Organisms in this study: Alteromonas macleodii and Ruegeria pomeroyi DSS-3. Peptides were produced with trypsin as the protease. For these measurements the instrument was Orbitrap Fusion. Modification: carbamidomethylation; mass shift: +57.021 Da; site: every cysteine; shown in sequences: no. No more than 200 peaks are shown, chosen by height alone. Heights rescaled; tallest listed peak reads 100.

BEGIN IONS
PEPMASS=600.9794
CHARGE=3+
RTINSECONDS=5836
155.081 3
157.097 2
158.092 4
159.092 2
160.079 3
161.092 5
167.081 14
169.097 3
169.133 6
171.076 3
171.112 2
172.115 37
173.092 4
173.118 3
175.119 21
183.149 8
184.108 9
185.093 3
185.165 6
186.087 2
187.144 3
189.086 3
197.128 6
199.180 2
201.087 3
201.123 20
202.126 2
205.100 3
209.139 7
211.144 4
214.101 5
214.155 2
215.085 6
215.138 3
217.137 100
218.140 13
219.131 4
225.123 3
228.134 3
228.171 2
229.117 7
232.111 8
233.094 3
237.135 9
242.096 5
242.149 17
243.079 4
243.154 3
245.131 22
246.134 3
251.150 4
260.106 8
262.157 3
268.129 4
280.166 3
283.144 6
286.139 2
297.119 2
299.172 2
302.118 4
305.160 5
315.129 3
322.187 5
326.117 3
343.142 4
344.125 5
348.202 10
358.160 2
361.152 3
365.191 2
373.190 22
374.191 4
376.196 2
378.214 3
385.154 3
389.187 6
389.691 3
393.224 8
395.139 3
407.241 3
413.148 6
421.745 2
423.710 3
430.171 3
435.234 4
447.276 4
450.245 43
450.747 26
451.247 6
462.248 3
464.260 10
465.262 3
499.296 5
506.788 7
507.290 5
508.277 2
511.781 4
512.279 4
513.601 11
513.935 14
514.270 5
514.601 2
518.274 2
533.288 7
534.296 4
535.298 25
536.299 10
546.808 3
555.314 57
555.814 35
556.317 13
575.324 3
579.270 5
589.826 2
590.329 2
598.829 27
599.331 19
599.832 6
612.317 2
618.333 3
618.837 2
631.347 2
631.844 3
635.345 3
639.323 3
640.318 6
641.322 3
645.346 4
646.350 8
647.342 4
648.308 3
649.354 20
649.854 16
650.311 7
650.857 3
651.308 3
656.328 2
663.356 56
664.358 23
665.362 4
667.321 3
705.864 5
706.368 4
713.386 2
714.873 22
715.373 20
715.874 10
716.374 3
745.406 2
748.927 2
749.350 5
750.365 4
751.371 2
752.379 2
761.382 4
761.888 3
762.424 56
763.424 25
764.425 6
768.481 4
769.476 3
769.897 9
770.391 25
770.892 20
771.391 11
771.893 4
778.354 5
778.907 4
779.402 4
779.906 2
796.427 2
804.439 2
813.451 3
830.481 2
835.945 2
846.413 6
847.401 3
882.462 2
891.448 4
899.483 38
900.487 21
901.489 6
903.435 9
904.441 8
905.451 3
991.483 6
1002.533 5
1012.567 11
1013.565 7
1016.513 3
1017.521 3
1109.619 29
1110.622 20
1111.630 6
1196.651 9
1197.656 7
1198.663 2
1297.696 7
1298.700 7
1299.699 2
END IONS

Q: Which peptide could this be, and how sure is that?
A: MLQMTSPLHVQAAAFR (confidence 99%)

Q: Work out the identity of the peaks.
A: 157.097 [int. SP-28] | 158.092 [y1-17] | 161.092 [int. TS-28] | 167.081 [int. SP-18] | 171.076 [int. TS-18] | 175.119 [y1] | 183.149 [int. PL-28] | 185.093 [int. SP] | 189.086 [int. TS] | 205.100 [int. MT-28] | 209.139 [int. HV-28] | 211.144 [int. PL] | 214.155 [int. LQ-28] | 215.085 [int. MT-18] | 217.137 [a2] | 218.140 [a2 M+1] | 228.134 [int. VQ] | 232.111 [int. QM-28] | 233.094 [int. MT] | 237.135 [int. HV] | 242.149 [int. LQ] | 243.154 [int. LQ M+1] | 245.131 [b2] | 246.134 [b2 M+1] | 251.150 [int. LH] | 260.106 [int. QM] | 268.129 [int. TSP-18] | 286.139 [int. TSP] | 299.172 [int. VQA] | 305.160 [y2-17] | 322.187 [y2] | 343.142 [int. QMT-18] | 348.202 [int. PLH] | 361.152 [int. QMT] | 365.191 [int. HVQ] | 373.190 [b3] | 374.191 [b3 M+1] | 376.196 [y3-17] | 393.224 [y3] | 435.234 [int. SPLH] | 450.245 [y8^2] | 450.747 [y8^2 M+1] | 451.247 [y8^2 M+2] | 464.260 [y4] | 465.262 [y4 M+1] | 506.788 [y9^2] | 507.290 [y9^2 M+1] | 518.274 [y5-17] | 535.298 [y5] | 536.299 [y5 M+1] | 555.314 [y10^2] | 555.814 [y10^2 M+1] | 556.317 [y10^2 M+2] | 589.826 [y11-18^2] | 590.329 [y11-18^2 M+1] | 598.829 [y11^2] | 599.331 [y11^2 M+1] | 599.832 [y11^2 M+2] | 649.354 [y12^2] | 649.854 [y12^2 M+1] | 663.356 [y6] | 664.358 [y6 M+1] | 665.362 [y6 M+2] | 705.864 [y13-18^2] | 706.368 [y13-18^2 M+1] | 714.873 [y13^2] | 715.373 [y13^2 M+1] | 715.874 [y13^2 M+2] | 716.374 [y13^2 M+3] | 762.424 [y7] | 763.424 [y7 M+1] | 764.425 [y7 M+2] | 769.897 [y14-18^2] | 770.391 [y14-17^2] | 770.892 [y14-17^2 M+1] | 771.391 [y14-17^2 M+2] | 771.893 [y14-17^2 M+3] | 778.907 [y14^2] | 779.402 [y14^2 M+1] | 779.906 [y14^2 M+2] | 882.462 [y8-17] | 899.483 [y8] | 900.487 [y8 M+1] | 901.489 [y8 M+2] | 1012.567 [y9] | 1013.565 [y9 M+1] | 1109.619 [y10] | 1110.622 [y10 M+1] | 1111.630 [y10 M+2] | 1196.651 [y11] | 1197.656 [y11 M+1] | 1198.663 [y11 M+2] | 1297.696 [y12] | 1298.700 [y12 M+1] | 1299.699 [y12 M+2]

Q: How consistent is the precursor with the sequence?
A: The computed m/z is 600.9798; the error is therefore -0.6 ppm.